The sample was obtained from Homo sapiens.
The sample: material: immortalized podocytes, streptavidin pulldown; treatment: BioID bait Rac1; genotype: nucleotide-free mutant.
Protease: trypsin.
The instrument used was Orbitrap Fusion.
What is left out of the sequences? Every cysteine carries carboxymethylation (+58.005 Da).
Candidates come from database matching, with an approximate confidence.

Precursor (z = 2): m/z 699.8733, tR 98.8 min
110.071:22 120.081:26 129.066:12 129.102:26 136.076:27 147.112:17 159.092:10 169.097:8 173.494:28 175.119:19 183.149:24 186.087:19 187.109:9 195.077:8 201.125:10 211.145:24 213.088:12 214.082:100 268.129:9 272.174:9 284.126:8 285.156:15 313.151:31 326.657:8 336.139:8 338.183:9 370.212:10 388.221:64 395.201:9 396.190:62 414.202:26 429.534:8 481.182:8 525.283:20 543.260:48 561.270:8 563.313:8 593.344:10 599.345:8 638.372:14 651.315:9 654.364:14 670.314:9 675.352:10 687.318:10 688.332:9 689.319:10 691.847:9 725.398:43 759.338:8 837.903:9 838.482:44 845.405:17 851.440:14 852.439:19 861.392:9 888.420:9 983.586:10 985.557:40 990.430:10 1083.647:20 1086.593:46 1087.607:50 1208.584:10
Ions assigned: y1 +K (147.112), y4 +PSG (388.221), y5 +H (525.283), y6 +I (638.372), y7 +S (725.398), y8 +L (838.482), y9 +F (985.557), y10 +T (1086.593), y11++ +V (593.344), b2 +(fo)-GQ (214.082), b3 +V (313.151), b4 +T (414.202), b5 +F (561.270), y1-H2O (129.102), y2-NH3 (187.109), y4-H2O (370.212), b4-H2O (396.190), b5-H2O (543.260), a2 (186.087), a3 (285.156), int. VT (201.125), int. SIH (338.183), imm(H) (110.071), imm(F) (120.081)
Candidate sequences:
  (fo)-GQVTFLSIHPSGK - 90%
PTMs: formylation on the N-terminus; Molecular formula: C63H99N17O19; Monoisotopic mass: 1397.7303 Da; Precursor mass error: +1.2 ppm; Share of listed intensity explained: 58%; Bonds covered: 9 of 12; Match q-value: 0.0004; Protein match: p21-activated protein kinase-interacting protein 1 (PAK1IP1, Q9NWT1); Organism: Homo sapiens; Precursor neutral mass: 1397.732 Da; Order taken from the database: G1-Q2, P10-G12